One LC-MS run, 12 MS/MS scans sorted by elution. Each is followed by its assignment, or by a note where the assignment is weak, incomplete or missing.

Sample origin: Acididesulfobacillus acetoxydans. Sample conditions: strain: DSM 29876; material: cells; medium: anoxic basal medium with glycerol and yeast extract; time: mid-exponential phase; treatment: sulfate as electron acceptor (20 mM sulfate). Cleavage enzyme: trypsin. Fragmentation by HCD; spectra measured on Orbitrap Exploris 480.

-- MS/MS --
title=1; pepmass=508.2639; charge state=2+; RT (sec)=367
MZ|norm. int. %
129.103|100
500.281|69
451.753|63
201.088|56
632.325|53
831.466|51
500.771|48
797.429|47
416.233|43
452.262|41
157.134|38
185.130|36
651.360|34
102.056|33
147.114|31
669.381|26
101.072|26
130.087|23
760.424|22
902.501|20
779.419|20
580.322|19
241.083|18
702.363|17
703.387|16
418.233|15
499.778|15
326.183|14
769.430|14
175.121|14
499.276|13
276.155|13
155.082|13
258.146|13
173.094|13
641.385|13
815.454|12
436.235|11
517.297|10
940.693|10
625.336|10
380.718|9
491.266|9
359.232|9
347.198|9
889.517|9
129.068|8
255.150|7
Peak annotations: no assignments
Sequence: unidentified
Neutral mass: 1014.513 Da

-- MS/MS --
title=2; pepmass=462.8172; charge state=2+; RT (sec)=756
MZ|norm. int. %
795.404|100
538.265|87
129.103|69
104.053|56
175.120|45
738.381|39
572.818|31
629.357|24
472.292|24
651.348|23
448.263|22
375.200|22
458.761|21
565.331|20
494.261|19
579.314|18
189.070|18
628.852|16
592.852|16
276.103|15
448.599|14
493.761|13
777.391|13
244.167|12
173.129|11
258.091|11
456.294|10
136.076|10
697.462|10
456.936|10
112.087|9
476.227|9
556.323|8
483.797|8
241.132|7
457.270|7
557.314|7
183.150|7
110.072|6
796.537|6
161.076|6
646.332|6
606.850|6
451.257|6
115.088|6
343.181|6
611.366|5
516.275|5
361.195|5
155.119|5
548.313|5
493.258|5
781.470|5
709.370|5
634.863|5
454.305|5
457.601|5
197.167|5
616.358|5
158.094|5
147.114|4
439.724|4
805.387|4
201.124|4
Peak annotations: no assignments
Sequence: no confident match
Neutral mass: 923.620 Da

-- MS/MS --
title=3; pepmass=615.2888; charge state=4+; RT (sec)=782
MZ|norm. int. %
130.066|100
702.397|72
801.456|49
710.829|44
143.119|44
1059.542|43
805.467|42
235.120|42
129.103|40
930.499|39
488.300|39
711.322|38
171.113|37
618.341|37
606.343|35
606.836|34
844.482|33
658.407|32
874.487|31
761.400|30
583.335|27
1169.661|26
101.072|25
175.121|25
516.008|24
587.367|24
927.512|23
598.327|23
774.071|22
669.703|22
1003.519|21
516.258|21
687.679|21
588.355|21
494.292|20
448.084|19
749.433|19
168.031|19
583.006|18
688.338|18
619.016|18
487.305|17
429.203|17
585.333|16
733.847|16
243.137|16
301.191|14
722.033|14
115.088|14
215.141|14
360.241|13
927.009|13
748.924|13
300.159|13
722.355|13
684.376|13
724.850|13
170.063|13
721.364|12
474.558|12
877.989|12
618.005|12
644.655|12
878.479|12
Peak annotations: no assignments
Sequence: unknown
Neutral mass: 2457.126 Da

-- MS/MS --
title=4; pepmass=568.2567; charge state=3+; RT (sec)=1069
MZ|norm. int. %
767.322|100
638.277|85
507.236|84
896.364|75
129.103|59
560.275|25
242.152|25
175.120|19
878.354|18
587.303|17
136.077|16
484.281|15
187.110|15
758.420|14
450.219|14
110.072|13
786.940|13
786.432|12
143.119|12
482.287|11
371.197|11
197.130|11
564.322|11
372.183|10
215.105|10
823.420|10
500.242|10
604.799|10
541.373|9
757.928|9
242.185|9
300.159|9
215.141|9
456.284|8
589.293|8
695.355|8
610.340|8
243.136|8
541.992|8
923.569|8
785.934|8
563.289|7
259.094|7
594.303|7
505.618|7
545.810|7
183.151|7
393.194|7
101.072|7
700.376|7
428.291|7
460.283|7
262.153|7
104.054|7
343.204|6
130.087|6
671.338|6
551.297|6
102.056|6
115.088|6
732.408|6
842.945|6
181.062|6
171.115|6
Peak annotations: no assignments
Sequence: unidentified
Neutral mass: 1701.748 Da

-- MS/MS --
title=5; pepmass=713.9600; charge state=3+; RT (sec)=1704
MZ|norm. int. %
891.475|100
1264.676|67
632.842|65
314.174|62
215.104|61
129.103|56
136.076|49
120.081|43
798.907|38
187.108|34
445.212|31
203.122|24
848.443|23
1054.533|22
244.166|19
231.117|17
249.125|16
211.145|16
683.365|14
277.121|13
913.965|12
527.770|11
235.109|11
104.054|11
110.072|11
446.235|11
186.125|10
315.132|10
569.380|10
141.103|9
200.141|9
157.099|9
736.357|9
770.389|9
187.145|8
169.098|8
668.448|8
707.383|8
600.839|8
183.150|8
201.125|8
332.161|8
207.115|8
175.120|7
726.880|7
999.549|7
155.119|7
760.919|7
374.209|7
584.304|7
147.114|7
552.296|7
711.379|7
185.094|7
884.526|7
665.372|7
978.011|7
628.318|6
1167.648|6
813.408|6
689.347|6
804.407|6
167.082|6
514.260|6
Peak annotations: no assignments
Sequence: unknown
Neutral mass: 2138.858 Da

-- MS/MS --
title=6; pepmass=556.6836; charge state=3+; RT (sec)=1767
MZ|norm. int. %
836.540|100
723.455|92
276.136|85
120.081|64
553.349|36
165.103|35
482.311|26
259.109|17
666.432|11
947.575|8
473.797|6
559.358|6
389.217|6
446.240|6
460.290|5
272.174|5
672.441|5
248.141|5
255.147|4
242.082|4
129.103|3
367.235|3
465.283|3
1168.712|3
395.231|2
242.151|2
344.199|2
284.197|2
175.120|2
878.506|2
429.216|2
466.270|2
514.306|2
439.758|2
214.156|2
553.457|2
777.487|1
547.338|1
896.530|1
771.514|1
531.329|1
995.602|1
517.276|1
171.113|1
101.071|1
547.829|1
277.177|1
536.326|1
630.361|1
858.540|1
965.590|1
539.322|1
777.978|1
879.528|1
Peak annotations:
175.120,y1
460.290,y4
559.358,y5
672.441,y6
771.514,y7
858.540,y8
536.326,y10++
1168.712,y11
777.487,y15++
896.530,b9
995.602,b10
878.506,b9-H2O
439.758,b9-H2O++
Sequence: LSGLKPNVSVLVATIR via the M+1 peak
Estimated confidence: highly likely, 90%
Close rivals: n/a
Mods: none | Bonds covered: 9 of 15 | Neutral mass: 1667.029 Da (M+1 peak) | Order not fixed by the main ion series: S2-K5, N7-V8, A13-I15
Probable second peptide in the scan: FQIGIAPLPR [z=2] - y2 272.174, b2 276.136, b4 446.240, y4 482.311, y5 553.349, b6 630.361, y6 666.432, y7 723.455, y8 836.540

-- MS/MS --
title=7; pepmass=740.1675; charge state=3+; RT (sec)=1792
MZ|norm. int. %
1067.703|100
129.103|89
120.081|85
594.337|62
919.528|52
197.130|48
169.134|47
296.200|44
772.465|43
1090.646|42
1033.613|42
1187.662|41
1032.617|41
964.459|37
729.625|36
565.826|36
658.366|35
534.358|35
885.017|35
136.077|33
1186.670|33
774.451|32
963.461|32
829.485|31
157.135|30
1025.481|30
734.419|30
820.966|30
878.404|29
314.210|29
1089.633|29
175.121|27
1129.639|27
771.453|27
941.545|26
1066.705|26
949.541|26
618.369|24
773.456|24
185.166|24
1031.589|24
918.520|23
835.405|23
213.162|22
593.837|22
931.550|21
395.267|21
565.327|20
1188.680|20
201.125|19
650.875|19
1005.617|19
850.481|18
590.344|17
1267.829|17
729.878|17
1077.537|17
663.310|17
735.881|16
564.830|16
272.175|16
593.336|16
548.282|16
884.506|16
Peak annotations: no assignments
Sequence: none found
Neutral mass: 2217.481 Da
Several fragments fit a peptide of similar m/z: RPIGSFIFLGPTGVGKTELAR [z=3] - y1 175.121, b6 658.366, b7 771.453, y7 774.451, b8 918.520, y10 1031.589

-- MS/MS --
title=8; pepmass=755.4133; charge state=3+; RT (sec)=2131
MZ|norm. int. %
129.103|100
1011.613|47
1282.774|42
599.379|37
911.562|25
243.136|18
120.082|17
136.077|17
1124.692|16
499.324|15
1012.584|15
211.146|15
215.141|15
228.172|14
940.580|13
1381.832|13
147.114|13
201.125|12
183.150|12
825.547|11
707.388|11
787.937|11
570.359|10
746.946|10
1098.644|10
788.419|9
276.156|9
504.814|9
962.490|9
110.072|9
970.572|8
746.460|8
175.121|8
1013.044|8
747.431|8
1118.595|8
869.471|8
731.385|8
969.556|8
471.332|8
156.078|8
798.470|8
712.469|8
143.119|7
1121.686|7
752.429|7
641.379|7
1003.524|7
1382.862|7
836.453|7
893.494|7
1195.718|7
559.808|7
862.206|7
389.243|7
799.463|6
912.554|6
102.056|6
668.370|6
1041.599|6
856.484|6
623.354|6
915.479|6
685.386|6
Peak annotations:
147.114,y1
1041.599,y9
1098.644,y10
623.354,y11++
731.385,y13++
787.937,y14++
869.471,y15++
243.136,b2
129.103,y1-H2O
215.141,a2
102.056,imm E
120.082,imm F
136.077,imm Y
Sequence: LEVNAYLTDFGPLGQETLRK
Estimated confidence: highly likely, 85%
Close rivals: n/a
Mods: none | Error: +14.7 ppm | Bonds covered: 8 of 19 | Organism: Acididesulfobacillus acetoxydans | Neutral mass: 2263.218 Da | Order not fixed by the main ion series: L1-E2, V3-A5, T8-D9, P12-R19
Probable second peptide in the scan: KVSAIADILPILEK [z=2] - b2 228.172, y2 276.156, y3 389.243, y5 599.379, y6 712.469, y7 825.547, b9 911.562, y8 940.580, y9 1011.613, y12 1282.774

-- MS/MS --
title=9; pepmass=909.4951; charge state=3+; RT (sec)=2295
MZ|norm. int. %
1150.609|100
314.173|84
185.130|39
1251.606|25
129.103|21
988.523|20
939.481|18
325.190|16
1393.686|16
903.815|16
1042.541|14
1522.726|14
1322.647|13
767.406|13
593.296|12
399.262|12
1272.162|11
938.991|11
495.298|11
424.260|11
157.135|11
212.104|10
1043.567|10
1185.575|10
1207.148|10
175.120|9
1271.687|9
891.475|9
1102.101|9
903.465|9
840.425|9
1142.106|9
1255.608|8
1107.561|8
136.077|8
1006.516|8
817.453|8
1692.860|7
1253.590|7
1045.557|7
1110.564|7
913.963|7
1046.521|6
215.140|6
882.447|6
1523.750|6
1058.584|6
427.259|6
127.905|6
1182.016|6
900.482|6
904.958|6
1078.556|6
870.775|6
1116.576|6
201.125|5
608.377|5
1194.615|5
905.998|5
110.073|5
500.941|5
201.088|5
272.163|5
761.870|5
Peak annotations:
175.120,y1
891.475,y7
1006.516,y8
1107.561,y9
1251.606,y11
1322.647,y12
1393.686,y13
1522.726,y14
761.870,y14++
1692.860,y15
903.465,y16++
938.991,y17++
988.523,y18++
1102.101,y20++
1150.609,y21++
1207.148,y22++
1271.687,y23++
185.130,b2
314.173,b3
427.259,b4
1142.106,y21-NH3++
157.135,a2
399.262,a4
903.815,precursor-NH3+++
201.088,int. AE
212.104,int. PN
325.190,int. IPN
424.260,int. PNIV
495.298,int. PNIVA
608.377,int. PNIVAL
Sequence: LAEIPNIVALK[Acetyl]EAAGSTDQMSELKR
Estimated confidence: almost certain, 99%
Close rivals: n/a
Mods: acetylation on K11 | Error: +11.5 ppm | Bonds covered: 16 of 24 | Organism: Acididesulfobacillus acetoxydans | Neutral mass: 2725.463 Da | Order not fixed by the main ion series: L1-A2, N6-I7, G15-S16, Q19-K24

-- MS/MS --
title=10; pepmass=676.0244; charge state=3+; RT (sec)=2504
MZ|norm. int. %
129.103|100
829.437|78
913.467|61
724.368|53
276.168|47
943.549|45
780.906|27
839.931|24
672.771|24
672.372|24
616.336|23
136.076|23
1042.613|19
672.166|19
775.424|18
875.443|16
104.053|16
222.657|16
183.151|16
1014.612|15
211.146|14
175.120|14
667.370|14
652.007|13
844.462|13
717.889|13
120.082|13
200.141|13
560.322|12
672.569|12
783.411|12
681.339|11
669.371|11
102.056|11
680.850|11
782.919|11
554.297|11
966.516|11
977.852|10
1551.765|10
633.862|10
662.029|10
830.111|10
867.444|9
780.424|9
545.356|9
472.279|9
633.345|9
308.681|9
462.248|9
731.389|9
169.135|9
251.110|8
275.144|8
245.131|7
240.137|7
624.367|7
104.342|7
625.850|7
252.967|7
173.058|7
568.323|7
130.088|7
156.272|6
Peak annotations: no assignments
Sequence: none found
Neutral mass: 2025.051 Da

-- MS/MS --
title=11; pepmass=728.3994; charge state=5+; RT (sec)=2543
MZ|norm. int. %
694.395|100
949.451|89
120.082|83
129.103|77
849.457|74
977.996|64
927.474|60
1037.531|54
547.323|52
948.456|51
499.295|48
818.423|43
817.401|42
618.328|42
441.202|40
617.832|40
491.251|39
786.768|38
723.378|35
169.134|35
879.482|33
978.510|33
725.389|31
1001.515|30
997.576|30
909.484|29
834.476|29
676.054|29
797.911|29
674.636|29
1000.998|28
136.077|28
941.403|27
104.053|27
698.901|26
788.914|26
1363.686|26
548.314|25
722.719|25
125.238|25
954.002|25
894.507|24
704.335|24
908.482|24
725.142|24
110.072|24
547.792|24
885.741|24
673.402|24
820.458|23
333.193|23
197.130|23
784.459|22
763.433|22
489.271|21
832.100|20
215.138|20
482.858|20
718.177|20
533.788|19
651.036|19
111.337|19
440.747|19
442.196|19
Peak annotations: no assignments
Sequence: unassigned
Neutral mass: 3636.961 Da

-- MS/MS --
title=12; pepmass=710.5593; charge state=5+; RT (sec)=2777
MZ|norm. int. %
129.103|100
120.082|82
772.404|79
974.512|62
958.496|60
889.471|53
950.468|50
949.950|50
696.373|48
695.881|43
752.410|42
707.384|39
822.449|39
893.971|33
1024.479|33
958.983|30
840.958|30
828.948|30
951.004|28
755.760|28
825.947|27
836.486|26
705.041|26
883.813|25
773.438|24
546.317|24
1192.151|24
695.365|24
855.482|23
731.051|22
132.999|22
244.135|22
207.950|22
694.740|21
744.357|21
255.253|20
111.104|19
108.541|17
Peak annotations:
546.317,y5
889.471,y8
695.881,y13++
752.410,y14++
825.947,y15++
949.950,b17++
129.103,y1-H2O
974.512,y18-H2O++
120.082,imm F
Sequence: GFKEIVEGKHDDMPEDAFLMVGTIDEVAEKAK
Estimated confidence: about even, 60%
Close rivals: n/a
Neutral mass: 3547.760 Da